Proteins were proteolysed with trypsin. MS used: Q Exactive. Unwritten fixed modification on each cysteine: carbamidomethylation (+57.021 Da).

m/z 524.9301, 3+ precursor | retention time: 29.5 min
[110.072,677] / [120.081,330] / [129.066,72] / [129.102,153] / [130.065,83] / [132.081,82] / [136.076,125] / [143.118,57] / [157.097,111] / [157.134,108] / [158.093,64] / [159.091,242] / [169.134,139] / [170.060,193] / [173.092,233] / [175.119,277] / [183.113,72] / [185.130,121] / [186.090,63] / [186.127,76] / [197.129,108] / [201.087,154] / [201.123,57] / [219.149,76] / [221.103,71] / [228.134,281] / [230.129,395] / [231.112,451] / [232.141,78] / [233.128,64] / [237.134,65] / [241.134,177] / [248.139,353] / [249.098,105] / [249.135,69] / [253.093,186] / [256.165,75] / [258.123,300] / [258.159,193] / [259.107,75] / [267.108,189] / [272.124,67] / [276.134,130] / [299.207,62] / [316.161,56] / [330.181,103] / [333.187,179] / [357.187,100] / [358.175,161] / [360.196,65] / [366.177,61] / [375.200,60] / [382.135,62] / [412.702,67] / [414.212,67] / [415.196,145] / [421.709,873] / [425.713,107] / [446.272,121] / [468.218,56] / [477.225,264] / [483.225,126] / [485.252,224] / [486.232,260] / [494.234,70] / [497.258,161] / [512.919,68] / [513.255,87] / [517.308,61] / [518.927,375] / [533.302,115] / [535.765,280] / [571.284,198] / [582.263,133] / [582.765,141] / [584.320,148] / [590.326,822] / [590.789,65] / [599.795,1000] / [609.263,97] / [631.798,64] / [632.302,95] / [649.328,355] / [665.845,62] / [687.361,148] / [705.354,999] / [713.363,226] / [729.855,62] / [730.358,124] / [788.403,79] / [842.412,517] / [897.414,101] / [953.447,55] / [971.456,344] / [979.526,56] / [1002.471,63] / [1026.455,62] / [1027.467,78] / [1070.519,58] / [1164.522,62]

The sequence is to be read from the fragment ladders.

The precursor is at m/z 524.9301, its charge is 3+, and its neutral mass is 1571.768 Da.

y ladder, starting at 19.018 for water plus a proton, read from the C-terminus:
y1 175.119: +156.101 = R
y2 232.141: +57.022 = G
y3 333.187: +101.046 = T
y4 446.272: +113.085 = L/I
y5 533.302: +87.030 = S
y6 590.326: +57.024 = G
y7 705.354: +115.028 = D
y8 842.412: +137.058 = H
y9 971.456: +129.044 = E
y10 1070.519: +99.063 = V
From the end of the y ladder to the whole peptide (MH+): 502.26 = a stretch that the mass alone does not identify

b series, read from the N-terminus, beginning at a proton (1.007):
b2 276.134: +275.127 = perhaps F + Q, or K + M(+15.99) (order unknown)
b3 375.200: +99.066 = V

Joining the ladders at b 375.200 and y 1070.519: 128.06 = perhaps Q, or A + G (order unknown)

These singly charged ions give only part of the sequence: <gap 275.127>V<gap 128.06>VEHDGSLTGR. L = Leu or Ile.

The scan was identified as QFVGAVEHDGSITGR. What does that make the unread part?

QF weighs 275.127, for the gap of 275.127.
GA weighs 128.059, for the gap of 128.06.
Whole peptide: calculated 1571.769 Da, measured 1571.768.

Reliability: 99%
Matched peaks: 110.072 [imm H], 120.081 [imm F], 129.066 [internal GA], 129.102 [internal VG-CO], 157.097 [internal VG], 158.093 [y1-NH3], 175.119 [y1], 183.113 [internal SI-H2O], 201.123 [internal SI], 228.134 [internal VGA], 232.141 [y2], 248.139 [a2], 249.098 [internal EH-H2O], 253.093 [internal HD], 258.123 [b2-H2O], 259.107 [b2-NH3], 267.108 [internal EH], 276.134 [b2], 316.161 [y3-NH3], 333.187 [y3], 358.175 [b3-NH3], 366.177 [internal VEH], 375.200 [b3], 382.135 [internal EHD], 412.702 [y8-H2O 2+], 414.212 [b4-H2O], 415.196 [b4-NH3], 421.709 [y8 2+], 425.713 [b8-H2O 2+], 446.272 [y4], 477.225 [y9-H2O 2+], 483.225 [b9-H2O 2+], 485.252 [b5-H2O], 486.232 [y9 2+], 518.927 [parent-H2O 3+], 533.302 [y5], 535.765 [y10 2+], 571.284 [y11 2+], 584.320 [b6-H2O], 590.326 [y6], 590.789 [y12-H2O 2+], 599.795 [y12 2+], 649.328 [y13 2+], 705.354 [y7], 713.363 [b7-H2O], 842.412 [y8], 953.447 [y9-H2O], 971.456 [y9], 1070.519 [y10]